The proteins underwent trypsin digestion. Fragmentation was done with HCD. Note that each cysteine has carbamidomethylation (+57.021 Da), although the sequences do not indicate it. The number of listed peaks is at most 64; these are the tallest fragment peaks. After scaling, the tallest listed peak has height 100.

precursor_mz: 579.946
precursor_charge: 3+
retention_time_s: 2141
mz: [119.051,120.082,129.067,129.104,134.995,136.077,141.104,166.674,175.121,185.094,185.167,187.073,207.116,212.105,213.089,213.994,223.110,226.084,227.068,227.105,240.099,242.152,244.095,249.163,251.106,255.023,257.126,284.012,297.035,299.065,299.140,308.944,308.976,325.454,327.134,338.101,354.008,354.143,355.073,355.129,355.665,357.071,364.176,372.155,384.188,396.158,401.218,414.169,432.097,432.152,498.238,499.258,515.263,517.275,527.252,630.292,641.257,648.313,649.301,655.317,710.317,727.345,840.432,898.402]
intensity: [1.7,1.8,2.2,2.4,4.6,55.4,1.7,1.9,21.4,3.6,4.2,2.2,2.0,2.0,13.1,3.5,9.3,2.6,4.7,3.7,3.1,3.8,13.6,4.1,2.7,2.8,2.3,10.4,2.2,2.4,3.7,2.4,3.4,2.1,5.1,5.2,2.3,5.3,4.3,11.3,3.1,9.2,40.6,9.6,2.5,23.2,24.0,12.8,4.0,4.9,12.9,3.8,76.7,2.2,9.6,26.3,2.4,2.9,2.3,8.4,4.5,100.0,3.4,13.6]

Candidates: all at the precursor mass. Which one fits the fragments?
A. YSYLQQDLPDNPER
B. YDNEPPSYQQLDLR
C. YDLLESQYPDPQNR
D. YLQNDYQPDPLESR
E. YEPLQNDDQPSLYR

Answer: A
The matched b and y ions number 12 for A, 1 for B, 1 for C, 1 for D and 1 for E.

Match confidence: 0.99
Peaks accounted for:
- 175.12: y1
- 401.22: y3
- 515.26: y4
- 630.29: y5
- 727.35: y6
- 364.18: y6++
- 840.43: y7
- 251.11: b2
- 414.17: b3
- 527.25: b4
- 655.32: b5
- 898.40: b7
- 384.19: y3-NH3
- 498.24: y4-NH3
- 710.32: y6-NH3
- 355.67: y6-NH3++
- 396.16: b3-H2O
- 223.11: a2
- 499.26: a4
- 185.09: internal-PD-CO
- 212.11: internal-NP
- 213.09: internal-PD
- 227.11: internal-PE
- 242.15: internal-LQ
- 244.10: internal-QD
- 257.13: internal-QQ
- 327.13: internal-PDN
- 372.16: internal-QQD
- 136.08: immonium Y